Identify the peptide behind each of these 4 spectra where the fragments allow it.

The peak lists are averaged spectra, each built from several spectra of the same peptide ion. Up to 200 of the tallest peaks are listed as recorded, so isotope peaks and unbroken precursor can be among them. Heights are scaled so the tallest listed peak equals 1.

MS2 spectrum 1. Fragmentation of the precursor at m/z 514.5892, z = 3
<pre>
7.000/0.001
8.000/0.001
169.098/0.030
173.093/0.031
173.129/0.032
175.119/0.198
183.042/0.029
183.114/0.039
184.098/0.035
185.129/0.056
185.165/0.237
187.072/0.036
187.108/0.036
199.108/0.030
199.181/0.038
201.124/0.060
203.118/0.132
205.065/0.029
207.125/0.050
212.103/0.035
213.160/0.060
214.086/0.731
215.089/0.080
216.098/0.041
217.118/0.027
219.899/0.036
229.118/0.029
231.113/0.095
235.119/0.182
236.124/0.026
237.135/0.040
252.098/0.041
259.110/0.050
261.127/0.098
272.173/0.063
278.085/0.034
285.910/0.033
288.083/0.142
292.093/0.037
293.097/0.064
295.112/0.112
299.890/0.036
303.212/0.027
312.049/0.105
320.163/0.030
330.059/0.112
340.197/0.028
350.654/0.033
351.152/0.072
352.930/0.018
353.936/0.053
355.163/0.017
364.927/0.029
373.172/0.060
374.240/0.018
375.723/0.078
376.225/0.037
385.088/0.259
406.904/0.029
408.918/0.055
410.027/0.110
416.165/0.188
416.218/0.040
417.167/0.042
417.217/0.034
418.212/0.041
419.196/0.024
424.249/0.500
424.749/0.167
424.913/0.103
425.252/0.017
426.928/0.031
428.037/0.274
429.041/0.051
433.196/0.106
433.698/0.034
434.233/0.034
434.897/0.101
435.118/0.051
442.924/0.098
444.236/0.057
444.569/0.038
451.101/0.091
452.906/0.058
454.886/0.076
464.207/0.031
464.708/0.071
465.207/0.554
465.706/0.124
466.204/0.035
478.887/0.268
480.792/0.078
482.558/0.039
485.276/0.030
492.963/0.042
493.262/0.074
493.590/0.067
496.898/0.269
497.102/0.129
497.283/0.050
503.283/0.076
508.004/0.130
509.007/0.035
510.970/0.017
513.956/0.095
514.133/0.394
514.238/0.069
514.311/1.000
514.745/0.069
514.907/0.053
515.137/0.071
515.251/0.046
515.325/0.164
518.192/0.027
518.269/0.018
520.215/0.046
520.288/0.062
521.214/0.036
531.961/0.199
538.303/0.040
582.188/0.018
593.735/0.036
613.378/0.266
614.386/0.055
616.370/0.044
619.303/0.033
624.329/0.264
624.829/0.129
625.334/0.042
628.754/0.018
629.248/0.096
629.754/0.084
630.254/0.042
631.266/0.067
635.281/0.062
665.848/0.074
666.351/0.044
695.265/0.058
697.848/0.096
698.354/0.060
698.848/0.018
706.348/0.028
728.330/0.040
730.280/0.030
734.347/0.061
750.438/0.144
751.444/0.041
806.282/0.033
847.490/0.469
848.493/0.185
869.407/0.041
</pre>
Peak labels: 175.119 [y1 +R] | 303.212 [y2 +K] | 613.378 [y5 +VPN] | 750.438 [y6 +H] | 375.723 [y6^2] | 847.490 [y7 +P] | 424.249 [y7^2] | 480.792 [y8^2 +I] | 538.303 [y9^2 +D] | 624.329 [y11^2 +GD] | 697.848 [y12^2 +M(+15.99)] | 295.112 [b2 +FM(+15.99)] | 582.188 [b5 +GDD] | 695.265 [b6 +I] | 497.283 [y4-NH3] | 665.848 [y12-CH4SO^2] | 231.113 [b2-CH4SO] | 518.192 [b5-CH4SO] | 631.266 [b6-CH4SO] | 728.330 [b7-CH4SO] | 493.262 [parent-CH4SO^3] | 288.083 [internal GDD] | 340.197 [internal PNK] | 435.118 [internal M(+15.99)GDD] | 376.225 [y6^2 iso1] | 424.749 [y7^2 iso1] | 425.252 [y7^2 iso2] | 493.590 [parent-CH4SO^3 iso1] | 614.386 [y5 iso1] | 624.829 [y11^2 iso1] | 625.334 [y11^2 iso2] | 666.351 [y12-CH4SO^2 iso1] | 698.354 [y12^2 iso1] | 698.848 [y12^2 iso2] | 751.444 [y6 iso1] | 848.493 [y7 iso1]
Match: FM(+15.99)GDDIPHVPNKR
Confidence: 0.99

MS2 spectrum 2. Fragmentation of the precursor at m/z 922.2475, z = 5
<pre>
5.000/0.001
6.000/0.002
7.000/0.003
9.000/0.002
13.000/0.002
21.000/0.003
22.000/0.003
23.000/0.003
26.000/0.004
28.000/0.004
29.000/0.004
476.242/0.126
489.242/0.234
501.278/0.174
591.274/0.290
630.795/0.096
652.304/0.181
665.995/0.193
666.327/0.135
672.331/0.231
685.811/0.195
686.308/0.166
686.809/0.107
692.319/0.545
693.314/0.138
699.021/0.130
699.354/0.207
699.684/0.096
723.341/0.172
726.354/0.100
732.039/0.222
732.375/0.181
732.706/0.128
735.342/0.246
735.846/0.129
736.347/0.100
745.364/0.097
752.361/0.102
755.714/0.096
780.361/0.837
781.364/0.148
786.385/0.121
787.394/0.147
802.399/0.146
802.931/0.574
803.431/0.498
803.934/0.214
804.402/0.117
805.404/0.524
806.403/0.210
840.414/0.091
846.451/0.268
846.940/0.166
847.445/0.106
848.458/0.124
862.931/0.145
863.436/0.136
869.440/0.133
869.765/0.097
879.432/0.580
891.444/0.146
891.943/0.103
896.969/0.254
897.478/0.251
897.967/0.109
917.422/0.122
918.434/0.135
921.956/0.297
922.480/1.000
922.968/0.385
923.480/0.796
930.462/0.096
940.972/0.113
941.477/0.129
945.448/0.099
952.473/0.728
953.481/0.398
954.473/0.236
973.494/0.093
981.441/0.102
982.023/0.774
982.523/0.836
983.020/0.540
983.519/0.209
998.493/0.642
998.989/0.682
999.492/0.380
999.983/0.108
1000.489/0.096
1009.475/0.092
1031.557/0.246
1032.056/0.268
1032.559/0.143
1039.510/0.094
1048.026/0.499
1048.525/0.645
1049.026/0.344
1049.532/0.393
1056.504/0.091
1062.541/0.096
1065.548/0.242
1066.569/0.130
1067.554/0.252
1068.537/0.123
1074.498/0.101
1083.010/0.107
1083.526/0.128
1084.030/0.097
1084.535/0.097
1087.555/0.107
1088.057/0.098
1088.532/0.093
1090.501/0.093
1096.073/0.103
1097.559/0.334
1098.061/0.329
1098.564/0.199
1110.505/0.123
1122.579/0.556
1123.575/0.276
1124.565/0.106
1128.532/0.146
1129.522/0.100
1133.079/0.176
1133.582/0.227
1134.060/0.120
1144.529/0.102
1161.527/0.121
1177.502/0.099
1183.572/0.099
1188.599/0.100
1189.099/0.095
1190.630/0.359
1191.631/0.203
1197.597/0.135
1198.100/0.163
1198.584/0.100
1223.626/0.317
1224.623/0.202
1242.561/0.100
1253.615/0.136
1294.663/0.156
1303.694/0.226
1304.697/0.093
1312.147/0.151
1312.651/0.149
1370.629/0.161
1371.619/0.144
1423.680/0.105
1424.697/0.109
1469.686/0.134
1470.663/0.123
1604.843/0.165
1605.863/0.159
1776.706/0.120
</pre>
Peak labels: 848.458 [y7] | 1062.541 [y9 +DV] | 1190.630 [y11 +GA] | 1303.694 [y12 +I] | 1604.843 [y15 +PGF] | 802.931 [y15^2] | 846.451 [y16^2 +S] | 896.969 [y17^2 +T] | 982.023 [y19^2 +GI] | 1031.557 [y20^2 +V] | 1188.599 [y23^2 +N(+0.98)AQ] | 998.493 [y29^3] | 1128.532 [y32^3 +QVY] | 1110.505 [b9] | 726.354 [b13^2] | 973.494 [y19-NH3^2] | 1122.579 [y22-NH3^2] | 1253.615 [y24-NH3^2] | 945.448 [b8-H2O] | 803.431 [y15^2 iso1] | 803.934 [y15^2 iso2] | 846.940 [y16^2 iso1] | 847.445 [y16^2 iso2] | 897.478 [y17^2 iso1] | 897.967 [y17^2 iso2] | 982.523 [y19^2 iso1] | 983.020 [y19^2 iso2] | 983.519 [y19^2 iso3] | 1032.056 [y20^2 iso1] | 1032.559 [y20^2 iso2] | 1189.099 [y23^2 iso1] | 1191.631 [y11 iso1] | 1304.697 [y12 iso1] | 1605.863 [y15 iso1]
Match: E(-18.01)VC(+57.02)EVVHQFGGQVYLDGANM(+15.99)N(+0.98)AQVGITSPGFIGADVSHLNLHK
Confidence: 0.65
Runners-up: E(-18.01)VC(+57.02)EVVHQFGGQVYLDGAN(+0.98)M(+15.99)NAQVGITSPGFIGADVSHLNLHK (0.25)

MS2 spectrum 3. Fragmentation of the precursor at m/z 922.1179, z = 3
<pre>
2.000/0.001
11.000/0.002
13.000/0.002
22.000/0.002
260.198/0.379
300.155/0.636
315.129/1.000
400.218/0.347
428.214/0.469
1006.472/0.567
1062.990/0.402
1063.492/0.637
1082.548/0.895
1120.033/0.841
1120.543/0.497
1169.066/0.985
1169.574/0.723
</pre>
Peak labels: 260.198 [y2 +LK] | 1062.990 [y18^2] | 1169.066 [y20^2 +VL] | 315.129 [b4] | 428.214 [b5 +I] | 400.218 [a5] | 300.155 [internal GEI] | 1063.492 [y18^2 iso1] | 1169.574 [y20^2 iso1]
Match: GAGEIVLNMMNQDGVRNGYDLEQLK
Confidence: 0.60

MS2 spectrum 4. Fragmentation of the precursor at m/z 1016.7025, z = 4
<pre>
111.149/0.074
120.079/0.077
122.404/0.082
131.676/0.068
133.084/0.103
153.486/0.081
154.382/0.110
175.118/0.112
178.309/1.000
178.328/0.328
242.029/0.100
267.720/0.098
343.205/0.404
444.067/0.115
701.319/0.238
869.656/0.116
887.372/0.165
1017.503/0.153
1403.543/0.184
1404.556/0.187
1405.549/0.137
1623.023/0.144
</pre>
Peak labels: 175.118 [y1 +R] | 343.205 [y3 +PA] | 701.319 [y7] | 887.372 [y9 +GE] | 1403.543 [y15] | 120.079 [imm. F] | 1404.556 [y15 iso1] | 1405.549 [y15 iso2]
Match: FDTAAM(+15.99)SIGALSPEAHEALAEAM(+15.99)NSIGGNSNSGEGGEDPAR
Confidence: 0.60

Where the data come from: Sample species: Escherichia coli. MS2 fragmentation method: HCD.